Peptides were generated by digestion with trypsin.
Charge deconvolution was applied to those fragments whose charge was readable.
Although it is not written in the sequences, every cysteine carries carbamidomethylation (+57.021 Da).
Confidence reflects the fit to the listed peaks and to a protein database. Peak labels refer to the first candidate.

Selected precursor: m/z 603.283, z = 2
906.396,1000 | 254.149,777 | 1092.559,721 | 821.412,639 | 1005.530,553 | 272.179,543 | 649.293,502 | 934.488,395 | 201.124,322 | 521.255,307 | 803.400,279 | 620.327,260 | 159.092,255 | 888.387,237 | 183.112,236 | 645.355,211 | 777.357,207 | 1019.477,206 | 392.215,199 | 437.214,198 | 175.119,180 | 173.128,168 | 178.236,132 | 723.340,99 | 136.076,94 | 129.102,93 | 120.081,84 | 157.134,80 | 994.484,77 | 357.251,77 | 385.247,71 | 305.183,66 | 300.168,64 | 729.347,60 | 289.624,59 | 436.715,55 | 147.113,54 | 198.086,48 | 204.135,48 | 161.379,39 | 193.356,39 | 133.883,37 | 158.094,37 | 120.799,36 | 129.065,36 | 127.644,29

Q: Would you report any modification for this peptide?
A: No modifications to list.

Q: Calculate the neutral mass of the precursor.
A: (m/z − 1.00728) × 2 = 1204.551 Da.

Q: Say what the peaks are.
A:
F immonium	120.081
y1-NH3	158.094
W immonium	159.092
y1	175.119
a2	272.179
b2	300.168
y3	437.214
y5	649.293
y6	777.357
y7-H2O	888.387
y7	906.396
y8	1019.477

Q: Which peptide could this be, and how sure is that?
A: WIEQPDFDR [99%]

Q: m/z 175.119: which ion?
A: m/z 175.119 is labelled y1, which refers to the last residue (R), charge 1+.

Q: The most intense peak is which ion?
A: Peak at m/z 906.396, assigned y7: the last 7 residues (EQPDFDR), charge 1+.